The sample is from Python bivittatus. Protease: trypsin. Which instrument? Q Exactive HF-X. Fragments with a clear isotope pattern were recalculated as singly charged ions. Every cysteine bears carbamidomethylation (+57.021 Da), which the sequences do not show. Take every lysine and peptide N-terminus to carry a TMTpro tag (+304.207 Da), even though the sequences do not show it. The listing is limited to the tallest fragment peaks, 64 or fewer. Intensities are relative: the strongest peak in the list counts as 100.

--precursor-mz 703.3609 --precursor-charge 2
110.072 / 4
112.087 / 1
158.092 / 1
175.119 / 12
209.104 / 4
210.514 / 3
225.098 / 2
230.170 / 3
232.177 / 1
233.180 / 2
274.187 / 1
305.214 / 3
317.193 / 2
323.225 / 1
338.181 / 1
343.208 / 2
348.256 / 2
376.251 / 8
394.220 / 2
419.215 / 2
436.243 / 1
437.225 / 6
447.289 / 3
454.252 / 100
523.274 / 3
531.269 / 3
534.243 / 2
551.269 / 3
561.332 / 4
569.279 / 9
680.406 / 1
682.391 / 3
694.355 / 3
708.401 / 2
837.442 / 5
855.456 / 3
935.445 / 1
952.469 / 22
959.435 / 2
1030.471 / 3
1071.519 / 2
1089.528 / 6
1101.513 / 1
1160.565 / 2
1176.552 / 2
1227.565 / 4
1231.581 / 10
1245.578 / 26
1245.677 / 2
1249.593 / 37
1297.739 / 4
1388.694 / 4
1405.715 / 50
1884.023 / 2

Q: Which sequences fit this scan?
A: AANFEN[Deamidated]HAAR
Confidence: firm

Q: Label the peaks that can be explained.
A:
110.072 Imm-H
112.087 Imm-R-NH3
158.092 y1-NH3
175.119 y1
209.104 internal HA
305.214 tag ion
317.193 y3
348.256 a1
376.251 b1
436.243 y4-H2O
437.225 y4-NH3
447.289 b2
454.252 y4
561.332 b3
569.279 y5
680.406 a4
694.355 p-H2O++
708.401 b4
837.442 b5
935.445 b6-NH3
952.469 b6
959.435 y8
1030.471 y9
1071.519 b7-H2O
1089.528 b7
1160.565 b8
1405.715 p

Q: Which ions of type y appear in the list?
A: y1, y3, y4, y5, y8 and y9.